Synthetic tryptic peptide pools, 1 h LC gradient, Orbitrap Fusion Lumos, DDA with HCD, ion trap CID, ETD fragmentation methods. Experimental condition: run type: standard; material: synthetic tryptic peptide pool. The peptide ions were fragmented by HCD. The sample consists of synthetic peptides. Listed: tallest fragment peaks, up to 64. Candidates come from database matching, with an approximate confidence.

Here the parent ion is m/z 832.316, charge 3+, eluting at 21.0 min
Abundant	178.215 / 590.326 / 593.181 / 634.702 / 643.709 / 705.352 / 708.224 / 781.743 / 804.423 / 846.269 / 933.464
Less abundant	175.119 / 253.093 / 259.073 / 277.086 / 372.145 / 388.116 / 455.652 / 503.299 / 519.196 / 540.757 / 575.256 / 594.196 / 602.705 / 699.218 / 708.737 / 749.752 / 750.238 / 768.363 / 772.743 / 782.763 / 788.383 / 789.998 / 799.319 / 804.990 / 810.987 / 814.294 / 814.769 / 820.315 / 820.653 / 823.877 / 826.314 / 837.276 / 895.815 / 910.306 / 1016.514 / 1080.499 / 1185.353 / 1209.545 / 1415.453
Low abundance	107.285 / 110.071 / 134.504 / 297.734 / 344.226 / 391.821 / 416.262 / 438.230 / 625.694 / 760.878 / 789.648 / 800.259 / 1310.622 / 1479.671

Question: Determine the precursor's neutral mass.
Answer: With 1.00728 as the proton mass, (m/z − 1.00728) × 3 = 2493.926 Da.

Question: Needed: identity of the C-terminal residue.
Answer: R (arginine).

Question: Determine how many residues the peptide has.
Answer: Its length is 20 residues.

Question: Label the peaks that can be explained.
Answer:
175.119	y1
416.262	y3
503.299	y4
590.326	y5
705.352	y6
804.423	y7
933.464	y8
1080.499	y9
540.757	y9++
1209.545	y10
253.093	b2
519.196	b4
910.306	b7
455.652	b7++
1185.353	b9
593.181	b9++
643.709	b10++
1415.453	b11
708.224	b11++
781.743	b12++
846.269	b13++
895.815	b14++
1016.514	y9-CH4SO
372.145	b3-H2O
634.702	b10-H2O++
699.218	b11-H2O++
772.743	b12-H2O++
837.276	b13-H2O++
810.987	precursor-CH4SO+++
826.314	precursor-H2O+++
259.073	internal EM[+15.9949]-H2O
277.086	internal EM[+15.9949]
110.071	H immonium
708.737	b11++ isotope

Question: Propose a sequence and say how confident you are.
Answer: HDHEM[+15.9949]EDC[+57.0215]DTEM[+15.9949]EVDSSQLR
Assignment confidence: 99%

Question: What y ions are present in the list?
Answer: y1, y3, y4, y5, y6, y7, y8, y9 and y10.

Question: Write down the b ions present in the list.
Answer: b2, b4, b7, b9, b10, b11, b12, b13 and b14.

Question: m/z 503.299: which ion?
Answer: The signal at m/z 503.299 is annotated y4: the last 4 residues (SQLR), charge 1+.